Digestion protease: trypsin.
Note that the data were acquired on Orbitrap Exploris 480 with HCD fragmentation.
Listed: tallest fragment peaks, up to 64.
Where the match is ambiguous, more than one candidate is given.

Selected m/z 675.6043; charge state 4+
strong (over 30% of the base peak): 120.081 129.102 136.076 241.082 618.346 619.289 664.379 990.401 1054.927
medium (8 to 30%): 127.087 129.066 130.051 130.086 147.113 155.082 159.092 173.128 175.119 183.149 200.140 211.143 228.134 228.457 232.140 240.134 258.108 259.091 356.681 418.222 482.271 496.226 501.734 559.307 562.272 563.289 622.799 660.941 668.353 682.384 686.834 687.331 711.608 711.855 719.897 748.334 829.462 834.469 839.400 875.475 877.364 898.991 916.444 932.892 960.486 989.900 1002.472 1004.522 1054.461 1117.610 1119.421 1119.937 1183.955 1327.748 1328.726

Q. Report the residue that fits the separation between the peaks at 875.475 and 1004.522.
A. The gap amounts to 129.047; the matching residue is glutamate (E) at residue mass 129.043.

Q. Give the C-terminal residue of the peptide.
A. Lysine, symbol K.

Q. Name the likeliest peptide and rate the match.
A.
- AKEPHFEYIEQPIIEEKPSLSSK: confident, 99%

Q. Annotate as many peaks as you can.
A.
F immonium 120.08
y1-H2O 129.10
y1-NH3 130.09
Y immonium 136.08
y1 147.11
b2 200.14
b8++ 501.73
y10++ 559.31
b5 563.29
y6 618.35
b10++ 622.80
y12++ 664.38
b11++ 686.83
b11++ isotope 687.33
y13-NH3++ 719.90
b7 839.40
y8 875.48
b8 1002.47
y9 1004.52
y10 1117.61
y12 1327.75
Likely co-fragmented peptide: SHRDPFFGGMTRDEDDDEEEEEEGGSWGR (5+, m/z 675.07): y1 175.12, y2 232.14, y3 418.22, b4 496.23, y5 562.27, y7 748.33